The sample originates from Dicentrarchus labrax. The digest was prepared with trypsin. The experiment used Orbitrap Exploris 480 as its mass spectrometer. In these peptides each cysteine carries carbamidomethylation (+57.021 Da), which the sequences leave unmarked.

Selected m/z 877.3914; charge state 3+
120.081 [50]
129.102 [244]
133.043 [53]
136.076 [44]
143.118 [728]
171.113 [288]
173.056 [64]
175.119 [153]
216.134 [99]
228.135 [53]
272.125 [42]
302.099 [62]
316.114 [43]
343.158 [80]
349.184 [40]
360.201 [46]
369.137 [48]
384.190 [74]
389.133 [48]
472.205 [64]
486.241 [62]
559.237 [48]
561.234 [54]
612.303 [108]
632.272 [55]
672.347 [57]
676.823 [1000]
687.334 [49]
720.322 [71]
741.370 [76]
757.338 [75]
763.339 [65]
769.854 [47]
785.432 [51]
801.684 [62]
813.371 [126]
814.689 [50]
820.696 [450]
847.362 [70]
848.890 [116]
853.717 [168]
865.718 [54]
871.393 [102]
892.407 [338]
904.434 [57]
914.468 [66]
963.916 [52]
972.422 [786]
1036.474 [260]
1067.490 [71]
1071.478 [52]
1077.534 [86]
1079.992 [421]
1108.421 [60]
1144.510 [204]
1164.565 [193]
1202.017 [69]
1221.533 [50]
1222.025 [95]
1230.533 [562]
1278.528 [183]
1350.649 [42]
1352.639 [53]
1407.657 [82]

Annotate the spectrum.
m/z 175.119: y1
m/z 741.370: y7
m/z 904.434: y8
m/z 1067.490: y9
m/z 612.303: y10++
m/z 1352.639: y11
m/z 676.823: y11++
m/z 769.854: y13++
m/z 813.371: y14++
m/z 848.890: y15++
m/z 892.407: y16++
m/z 972.422: y17++
m/z 1036.474: y18++
m/z 1079.992: y19++
m/z 1144.510: y20++
m/z 1202.017: y21++
m/z 801.684: y21+++
m/z 1230.533: y22++
m/z 820.696: y22+++
m/z 853.717: y23+++
m/z 171.113: b2
m/z 228.135: b3
m/z 343.158: b4
m/z 472.205: b5
m/z 559.237: b6
m/z 687.334: b7
m/z 847.362: b8
m/z 1278.528: b13
m/z 963.916: y17-NH3++
m/z 1071.478: y19-NH3++
m/z 1221.533: y22-H2O++
m/z 1222.025: y22-NH3++
m/z 143.118: a2
m/z 871.393: prec-H2O+++
m/z 173.056: internal GD
m/z 216.134: internal SK
m/z 272.125: internal VGD
m/z 302.099: internal GDE
m/z 316.114: internal ADE
m/z 389.133: internal GDES
m/z 120.081: imm(F)
m/z 133.043: imm(C(cam))
m/z 136.076: imm(Y)

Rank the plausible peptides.
AVGDESKCSASADERYYGYAGAFR
Confidence in the match: secure, 99%
Close rivals: -